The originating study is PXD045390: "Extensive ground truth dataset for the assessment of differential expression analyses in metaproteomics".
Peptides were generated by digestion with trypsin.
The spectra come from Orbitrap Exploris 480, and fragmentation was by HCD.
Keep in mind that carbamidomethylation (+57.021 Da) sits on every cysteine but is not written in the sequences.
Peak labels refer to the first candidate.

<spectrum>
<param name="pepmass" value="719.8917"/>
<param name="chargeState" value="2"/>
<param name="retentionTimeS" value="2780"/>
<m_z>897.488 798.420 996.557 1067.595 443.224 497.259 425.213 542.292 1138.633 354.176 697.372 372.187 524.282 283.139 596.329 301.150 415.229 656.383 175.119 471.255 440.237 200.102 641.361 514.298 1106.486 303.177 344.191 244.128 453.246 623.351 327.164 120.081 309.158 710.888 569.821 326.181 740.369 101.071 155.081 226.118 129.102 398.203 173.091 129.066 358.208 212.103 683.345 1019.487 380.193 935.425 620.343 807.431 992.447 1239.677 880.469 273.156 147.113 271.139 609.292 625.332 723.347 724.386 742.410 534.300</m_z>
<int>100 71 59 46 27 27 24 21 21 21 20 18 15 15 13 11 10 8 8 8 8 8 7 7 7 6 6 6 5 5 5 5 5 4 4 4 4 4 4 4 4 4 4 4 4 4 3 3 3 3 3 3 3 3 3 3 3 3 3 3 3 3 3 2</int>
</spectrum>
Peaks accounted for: 175.12: y1 +R, 303.18: y2 +Q, 440.24: y3 +H, 497.26: y4 +G, 596.33: y5 +V, 697.37: y6 +T, 798.42: y7 +T, 897.49: y8 +V, 996.56: y9 +V, 1067.60: y10 +A, 534.30: y10^2, 1138.63: y11 +A, 569.82: y11^2, 1239.68: y12 +T, 620.34: y12^2, 129.07: b2 +AG, 200.10: b3 +A, 301.15: b4 +T, 372.19: b5 +A, 443.22: b6 +A, 542.29: b7 +V, 641.36: b8 +V, 742.41: b9 +T, 880.47: y8-NH3, 283.14: b4-H2O, 354.18: b5-H2O, 425.21: b6-H2O, 524.28: b7-H2O, 623.35: b8-H2O, 101.07: a2, 273.16: a4, 344.19: a5, 415.23: a6, 514.30: a7, 710.89: precursor-H2O^2, 155.08: internal AT-H2O, 173.09: internal AT, 226.12: internal ATA-H2O, 244.13: internal ATA
Match: AGATAAVVTTVGHQR
Estimated confidence: 0.99
PTMs: none
Molecular formula: C60H103N21O20
Precursor mass error: +0.0 ppm
Intensity explained: 86%
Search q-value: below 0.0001
Neutral mass: 1437.769 Da
Order not shown by the fragments: A1-G2